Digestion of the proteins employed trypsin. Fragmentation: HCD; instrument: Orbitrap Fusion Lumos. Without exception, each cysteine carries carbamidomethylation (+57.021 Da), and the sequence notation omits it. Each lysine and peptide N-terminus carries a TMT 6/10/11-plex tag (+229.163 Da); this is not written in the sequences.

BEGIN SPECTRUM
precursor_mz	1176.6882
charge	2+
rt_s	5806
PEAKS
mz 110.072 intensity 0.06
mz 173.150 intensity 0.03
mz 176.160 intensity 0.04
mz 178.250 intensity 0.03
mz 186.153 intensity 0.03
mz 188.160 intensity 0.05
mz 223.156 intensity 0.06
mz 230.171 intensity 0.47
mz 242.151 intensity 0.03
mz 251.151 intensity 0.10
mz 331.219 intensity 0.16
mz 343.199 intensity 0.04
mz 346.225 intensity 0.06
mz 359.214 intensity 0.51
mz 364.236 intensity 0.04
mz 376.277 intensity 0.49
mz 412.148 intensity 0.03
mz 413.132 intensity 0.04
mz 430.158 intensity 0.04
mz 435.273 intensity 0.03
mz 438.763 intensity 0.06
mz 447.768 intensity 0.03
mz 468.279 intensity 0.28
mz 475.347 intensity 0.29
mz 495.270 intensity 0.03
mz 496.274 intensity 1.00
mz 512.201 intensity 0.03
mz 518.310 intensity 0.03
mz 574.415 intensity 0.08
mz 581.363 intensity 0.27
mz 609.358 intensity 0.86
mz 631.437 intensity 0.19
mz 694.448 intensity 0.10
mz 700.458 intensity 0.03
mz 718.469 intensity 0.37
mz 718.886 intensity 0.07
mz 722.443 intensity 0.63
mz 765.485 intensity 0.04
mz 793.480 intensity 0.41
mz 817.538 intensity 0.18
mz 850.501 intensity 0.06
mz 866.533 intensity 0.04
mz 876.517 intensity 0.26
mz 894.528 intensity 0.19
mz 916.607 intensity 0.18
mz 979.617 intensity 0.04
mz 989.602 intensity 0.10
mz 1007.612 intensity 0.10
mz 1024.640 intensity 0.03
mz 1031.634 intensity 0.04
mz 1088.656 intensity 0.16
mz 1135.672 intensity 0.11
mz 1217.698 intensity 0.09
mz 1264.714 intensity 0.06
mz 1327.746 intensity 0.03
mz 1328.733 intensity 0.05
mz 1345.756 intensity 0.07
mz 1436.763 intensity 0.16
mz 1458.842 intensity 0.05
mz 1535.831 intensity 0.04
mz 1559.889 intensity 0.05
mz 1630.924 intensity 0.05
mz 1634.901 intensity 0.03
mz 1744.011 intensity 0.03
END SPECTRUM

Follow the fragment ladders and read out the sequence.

The precursor, m/z 1176.6882 with charge state 2+, has neutral mass 2351.362 Da.

y-ion ladder, read starting at the C-terminus, from H2O plus a proton (19.018):
y1 376.277: +357.259 = K(+229.16)
y2 475.347: +99.070 = V
y3 574.415: +99.068 = V
y4 631.437: +57.022 = G
y5 718.469: +87.032 = S
y6 817.538: +99.069 = V
y7 916.607: +99.069 = V
y8 1031.634: +115.027 = D
y9 1088.656: +57.022 = G
y10 1217.698: +129.042 = E
y11 1345.756: +128.058 = Q
y12 1458.842: +113.086 = L/I
y13 1559.889: +101.047 = T
y14 1630.924: +71.035 = A
y15 1744.011: +113.087 = L/I
Delta mass, final y ion to intact peptide (MH+): 608.36 = an unresolved gap

The b series is read from the N-terminus and starts from a proton (1.007):
b1 359.214: +358.207 = E with the terminal +229.16
b2 496.274: +137.060 = H
b3 609.358: +113.084 = L/I
b4 722.443: +113.085 = L/I
b5 793.480: +71.037 = A
b6 894.528: +101.048 = T
b7 1007.612: +113.084 = L/I
b8 1135.672: +128.060 = Q
b9 1264.714: +129.042 = E
b11 1436.763: +172.049 = a gap, perhaps D + G
b12 1535.831: +99.068 = V
b13 1634.901: +99.070 = V

Peptide matched to the spectrum: EHLLATLQEGDVVSGVVK, computed mass 2351.347 Da. The steps do not tell L from I, so the letters chosen there are not shown by the ladders.

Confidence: very strong
Peak annotations:
- y1, 376.28
- y2, 475.35
- y3, 574.42
- y4, 631.44
- y5, 718.47
- y6, 817.54
- y7, 916.61
- y8, 1031.63
- y9, 1088.66
- y10, 1217.70
- y11, 1345.76
- y12, 1458.84
- y13, 1559.89
- y14, 1630.92
- y15, 1744.01
- b1, 359.21
- b2, 496.27
- b3, 609.36
- b4, 722.44
- b5, 793.48
- b6, 894.53
- b7, 1007.61
- b8, 1135.67
- b9, 1264.71
- b11, 1436.76
- b11²⁺, 718.89
- b12, 1535.83
- b13, 1634.90
- y5-H2O, 700.46
- y11-H2O, 1327.75
- y11-NH3, 1328.73
- b6-H2O, 876.52
- b7-H2O, 989.60
- a1, 331.22
- a2, 468.28
- a3, 581.36
- a4, 694.45
- a5, 765.49
- a6, 866.53
- a7, 979.62
- int HL-CO, 223.16
- int LQ, 242.15
- int HL, 251.15
- int TLQ, 343.20
- int HLL, 364.24
- int QEGD, 430.16
- int HLLA, 435.27
- immonium H, 110.07
- tag ion, 230.17